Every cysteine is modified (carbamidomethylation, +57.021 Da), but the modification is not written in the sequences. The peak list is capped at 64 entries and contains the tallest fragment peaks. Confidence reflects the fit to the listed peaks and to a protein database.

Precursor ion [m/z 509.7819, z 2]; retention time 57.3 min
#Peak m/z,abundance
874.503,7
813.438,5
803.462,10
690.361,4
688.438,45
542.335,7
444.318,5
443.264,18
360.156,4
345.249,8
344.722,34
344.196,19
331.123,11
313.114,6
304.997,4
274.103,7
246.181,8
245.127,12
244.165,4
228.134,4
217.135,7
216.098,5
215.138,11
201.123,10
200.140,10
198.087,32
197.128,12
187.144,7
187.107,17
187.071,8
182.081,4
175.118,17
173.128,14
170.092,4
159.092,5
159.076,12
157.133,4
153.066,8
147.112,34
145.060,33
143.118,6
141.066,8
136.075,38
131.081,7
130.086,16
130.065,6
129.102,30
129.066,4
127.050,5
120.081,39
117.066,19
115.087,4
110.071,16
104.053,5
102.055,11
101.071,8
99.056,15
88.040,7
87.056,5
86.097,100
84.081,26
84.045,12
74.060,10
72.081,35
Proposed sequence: GSADPFVVVK
Posterior probability: 99%
Monoisotopic mass: 1017.5495 Da
Explained intensity: 52%
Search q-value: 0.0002
Observed mass: 1017.549 Da
Peak labels: 72.081 (immonium V) | 84.081 (immonium K-NH3) | 88.040 (immonium D) | 117.066 (a2) | 120.081 (immonium F) | 127.050 (b2-H2O) | 129.102 (y1-H2O) | 130.086 (y1-NH3) | 145.060 (b2) | 147.112 (y1) | 198.087 (b3-H2O) | 216.098 (b3) | 246.181 (y2) | 274.103 (internal SAD) | 313.114 (b4-H2O) | 331.123 (b4) | 344.196 (internal PFV) | 344.722 (y6²⁺) | 345.249 (y3) | 360.156 (internal DPF) | 443.264 (internal PFVV) | 444.318 (y4) | 542.335 (internal PFVVV) | 688.438 (y6) | 803.462 (y7) | 874.503 (y8)

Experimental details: For digestion, trypsin was used. Acquisition details: instrument Q Exactive HF-X, fragmentation HCD.